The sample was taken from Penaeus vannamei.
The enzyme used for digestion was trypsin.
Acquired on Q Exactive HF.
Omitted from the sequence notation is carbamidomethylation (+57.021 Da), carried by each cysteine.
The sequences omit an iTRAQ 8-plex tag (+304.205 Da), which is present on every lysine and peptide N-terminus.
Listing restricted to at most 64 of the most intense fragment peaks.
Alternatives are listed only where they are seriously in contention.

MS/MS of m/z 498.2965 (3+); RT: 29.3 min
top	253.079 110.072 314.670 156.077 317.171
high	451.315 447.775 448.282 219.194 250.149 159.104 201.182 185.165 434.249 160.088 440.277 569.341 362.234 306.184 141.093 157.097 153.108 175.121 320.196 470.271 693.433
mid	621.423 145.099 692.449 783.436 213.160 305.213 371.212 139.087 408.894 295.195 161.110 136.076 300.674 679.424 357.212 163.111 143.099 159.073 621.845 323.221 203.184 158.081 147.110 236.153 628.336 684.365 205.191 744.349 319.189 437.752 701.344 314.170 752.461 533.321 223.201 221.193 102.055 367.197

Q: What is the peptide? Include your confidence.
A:
1. GHEIMGIK (prob. 0.98)

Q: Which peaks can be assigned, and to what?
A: {"102.055": "imm(E)", "110.072": "imm(H)", "250.149": "b2²⁺", "305.213": "cleaved tag", "314.670": "b3²⁺", "362.234": "b1", "371.212": "b4²⁺", "451.315": "y1", "621.423": "y3", "628.336": "b3", "752.461": "y4"}

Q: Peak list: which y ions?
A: y1, y3 and y4.